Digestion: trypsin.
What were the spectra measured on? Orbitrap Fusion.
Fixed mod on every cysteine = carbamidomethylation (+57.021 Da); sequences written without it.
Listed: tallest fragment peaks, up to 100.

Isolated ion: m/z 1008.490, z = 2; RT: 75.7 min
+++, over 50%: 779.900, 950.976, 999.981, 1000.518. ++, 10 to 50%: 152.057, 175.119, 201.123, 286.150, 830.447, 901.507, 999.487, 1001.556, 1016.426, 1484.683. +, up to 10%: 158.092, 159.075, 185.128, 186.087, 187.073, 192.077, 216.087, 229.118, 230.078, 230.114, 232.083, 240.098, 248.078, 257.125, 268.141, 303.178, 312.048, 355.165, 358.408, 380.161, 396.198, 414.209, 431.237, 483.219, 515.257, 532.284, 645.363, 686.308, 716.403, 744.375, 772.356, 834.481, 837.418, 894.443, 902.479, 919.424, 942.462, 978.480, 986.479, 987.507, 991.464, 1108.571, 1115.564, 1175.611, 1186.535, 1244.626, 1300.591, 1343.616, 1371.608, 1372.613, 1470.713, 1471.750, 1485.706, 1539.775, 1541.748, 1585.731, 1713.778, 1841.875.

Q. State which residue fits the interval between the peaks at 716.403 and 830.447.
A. The difference is 114.044, which corresponds to asparagine (N), residue mass 114.043.

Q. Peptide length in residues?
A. Residues: 19.

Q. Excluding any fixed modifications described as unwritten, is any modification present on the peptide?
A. No modifications to list.

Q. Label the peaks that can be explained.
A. 158.092 y1-NH3, 159.075 internal AS, 175.119 y1, 185.128 internal AL, 186.087 internal AN, 187.073 internal DA, 201.123 a2, 229.118 b2, 230.078 internal GGD, 230.114 internal TQ, 257.125 internal QQ, 286.150 y2-NH3, 303.178 y2, 414.209 y3-NH3, 431.237 y3, 515.257 y4-NH3, 532.284 y4, 645.363 y5, 686.308 b14++, 716.403 y6, 744.375 y13++, 772.356 b8, 779.900 y14++, 830.447 y7, 837.418 y15++, 894.443 y17++, 942.462 y18-NH3++, 950.976 y18++, 999.487 precursor-H2O++, 999.981 precursor-NH3++, 1016.426 b10, 1115.564 y10, 1186.535 b12, 1244.626 y11, 1300.591 b13, 1343.616 a14, 1371.608 b14, 1372.613 b14 13C, 1470.713 y13-NH3, 1484.683 b15, 1541.748 y14-NH3, 1585.731 b16, 1713.778 b17, 1841.875 b18

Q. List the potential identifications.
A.
- DLGGDASREDVANALTQQR (confidence 99%)

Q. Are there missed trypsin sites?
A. 1 in total, after R8.